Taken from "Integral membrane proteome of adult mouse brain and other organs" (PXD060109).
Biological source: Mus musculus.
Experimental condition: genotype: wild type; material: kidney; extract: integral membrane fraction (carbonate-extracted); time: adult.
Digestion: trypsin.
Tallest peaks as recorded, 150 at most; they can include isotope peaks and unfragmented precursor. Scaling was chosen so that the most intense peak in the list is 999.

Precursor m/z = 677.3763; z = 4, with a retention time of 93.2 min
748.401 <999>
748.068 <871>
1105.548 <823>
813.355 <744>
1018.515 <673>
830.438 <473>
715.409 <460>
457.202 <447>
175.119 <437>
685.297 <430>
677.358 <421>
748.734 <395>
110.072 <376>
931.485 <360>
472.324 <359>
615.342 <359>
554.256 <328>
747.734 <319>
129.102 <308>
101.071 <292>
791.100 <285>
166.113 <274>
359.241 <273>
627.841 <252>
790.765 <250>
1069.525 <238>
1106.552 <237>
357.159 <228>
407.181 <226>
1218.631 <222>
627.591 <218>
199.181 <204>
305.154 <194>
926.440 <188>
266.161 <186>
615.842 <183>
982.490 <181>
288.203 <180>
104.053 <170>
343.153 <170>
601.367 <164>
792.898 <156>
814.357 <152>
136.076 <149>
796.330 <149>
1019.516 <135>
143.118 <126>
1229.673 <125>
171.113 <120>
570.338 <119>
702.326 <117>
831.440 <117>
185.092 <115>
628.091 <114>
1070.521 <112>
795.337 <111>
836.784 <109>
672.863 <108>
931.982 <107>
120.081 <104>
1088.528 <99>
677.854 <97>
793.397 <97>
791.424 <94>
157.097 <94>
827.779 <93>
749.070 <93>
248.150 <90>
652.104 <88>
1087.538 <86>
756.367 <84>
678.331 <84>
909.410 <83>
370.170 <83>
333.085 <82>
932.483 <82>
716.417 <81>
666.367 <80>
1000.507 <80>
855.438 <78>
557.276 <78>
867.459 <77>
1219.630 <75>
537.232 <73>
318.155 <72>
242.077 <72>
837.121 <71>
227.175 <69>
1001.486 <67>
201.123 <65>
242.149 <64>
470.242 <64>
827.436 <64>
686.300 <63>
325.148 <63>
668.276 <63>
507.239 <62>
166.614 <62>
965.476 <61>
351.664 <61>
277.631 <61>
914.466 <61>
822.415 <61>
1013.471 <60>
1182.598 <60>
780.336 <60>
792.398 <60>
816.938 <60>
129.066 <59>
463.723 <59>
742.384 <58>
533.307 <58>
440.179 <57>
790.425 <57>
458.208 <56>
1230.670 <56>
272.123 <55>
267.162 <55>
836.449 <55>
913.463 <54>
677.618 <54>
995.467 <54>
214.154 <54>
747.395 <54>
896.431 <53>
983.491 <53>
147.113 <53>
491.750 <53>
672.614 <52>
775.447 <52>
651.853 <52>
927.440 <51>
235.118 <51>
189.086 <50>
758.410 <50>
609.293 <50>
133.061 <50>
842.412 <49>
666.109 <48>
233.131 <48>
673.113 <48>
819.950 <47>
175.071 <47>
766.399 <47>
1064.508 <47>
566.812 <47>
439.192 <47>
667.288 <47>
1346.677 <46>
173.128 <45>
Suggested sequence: LLSGVLFHSNPALQPPAEHKPGLGAR (60%)
Peak identities: 101.071 immonium Q; 110.072 immonium H; 120.081 immonium F; 175.119 y1; 199.181 a2; 227.175 b2; 566.812 y11++; 570.338 y6; 615.342 y12++; 615.842 y12++ M+1; 666.367 b13-H2O++; 672.863 precursor-H2O++++; 673.113 precursor-H2O++++ M+1; 819.950 y16++; 827.436 y24+++; 1229.673 y12; 1230.670 y12 M+1